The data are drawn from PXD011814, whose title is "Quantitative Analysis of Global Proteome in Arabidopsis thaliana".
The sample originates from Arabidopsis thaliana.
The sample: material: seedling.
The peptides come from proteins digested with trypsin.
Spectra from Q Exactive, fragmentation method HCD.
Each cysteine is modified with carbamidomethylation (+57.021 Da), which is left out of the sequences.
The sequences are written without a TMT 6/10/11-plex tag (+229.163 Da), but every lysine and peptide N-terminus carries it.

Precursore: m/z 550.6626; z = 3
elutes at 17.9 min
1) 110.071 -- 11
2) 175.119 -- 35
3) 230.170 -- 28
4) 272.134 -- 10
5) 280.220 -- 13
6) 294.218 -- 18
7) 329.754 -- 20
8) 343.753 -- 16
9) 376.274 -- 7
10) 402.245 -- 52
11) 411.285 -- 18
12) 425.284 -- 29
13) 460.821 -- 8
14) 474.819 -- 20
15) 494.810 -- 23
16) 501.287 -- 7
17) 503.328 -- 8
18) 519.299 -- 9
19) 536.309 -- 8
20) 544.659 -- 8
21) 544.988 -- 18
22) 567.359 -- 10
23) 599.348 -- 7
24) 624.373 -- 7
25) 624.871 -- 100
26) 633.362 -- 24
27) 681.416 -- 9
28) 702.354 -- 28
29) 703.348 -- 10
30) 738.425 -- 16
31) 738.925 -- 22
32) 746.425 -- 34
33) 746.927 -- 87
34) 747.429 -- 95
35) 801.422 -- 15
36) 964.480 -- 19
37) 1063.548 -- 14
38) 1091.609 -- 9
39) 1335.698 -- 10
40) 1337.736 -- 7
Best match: KVYVGQDLNR (favoured, 80%); or KVYVGQDINR (outside chance, 20%)
Leucine and isoleucine cannot be told apart here.
Explained peaks (top candidate): 624.871 [b7++]; 402.245 [y3]; 175.119 [y1]; 425.284 [b3++]; 230.170 [cleaved tag]; 702.354 [y6]; 494.810 [b5-NH3++]; 474.819 [b4++]; 964.480 [y8]; 544.988 [parent-NH3+++]; 294.218 [b1++]; 343.753 [b2++]; 801.422 [y7]; 1063.548 [y9]; 272.134 [y2-NH3]; 567.359 [b6++]; 681.416 [b8++]; 544.659 [parent-H2O+++]; 503.328 [b5++]